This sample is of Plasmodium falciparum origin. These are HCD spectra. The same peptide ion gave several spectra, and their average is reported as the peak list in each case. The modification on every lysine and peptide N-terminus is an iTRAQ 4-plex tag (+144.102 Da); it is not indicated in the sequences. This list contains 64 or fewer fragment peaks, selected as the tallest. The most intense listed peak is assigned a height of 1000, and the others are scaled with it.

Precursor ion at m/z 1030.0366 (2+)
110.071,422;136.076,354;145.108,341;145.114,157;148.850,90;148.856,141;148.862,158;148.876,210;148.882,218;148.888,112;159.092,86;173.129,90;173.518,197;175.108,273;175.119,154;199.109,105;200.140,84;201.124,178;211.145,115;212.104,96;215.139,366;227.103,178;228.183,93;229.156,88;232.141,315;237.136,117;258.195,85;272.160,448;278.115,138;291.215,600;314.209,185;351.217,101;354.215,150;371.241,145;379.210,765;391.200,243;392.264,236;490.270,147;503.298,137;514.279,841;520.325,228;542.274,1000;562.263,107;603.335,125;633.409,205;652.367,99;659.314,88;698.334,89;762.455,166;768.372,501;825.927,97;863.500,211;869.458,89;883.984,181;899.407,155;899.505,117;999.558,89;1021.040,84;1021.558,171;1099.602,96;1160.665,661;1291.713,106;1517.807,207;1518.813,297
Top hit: SFYPEMPSLTEIQTK
Estimated confidence: 99%
Modifications: only the fixed ones | Molecular formula: C88[13C]6H147N19[15N]2O28S | Explained intensity: 61%
Assignments: immonium Y 136.08, tag ion 145.11, internal-SL-CO 173.13, internal-PE-CO 199.11, internal-SL 201.12, internal-LT 215.14, internal-PE 227.10, b1 232.14, y1 291.22, a2 351.22, b2 379.21, y2 392.26, y3-NH3 503.30, a3 514.28, y3 520.33, b3 542.27, y4 633.41, y5 762.46, b5 768.37, y6 863.50, b6 899.41, p-H2O^2 1021.04, p-H2O^2 13C 1021.56, y9 1160.67, y10 1291.71, y12 1517.81, y12 13C 1518.81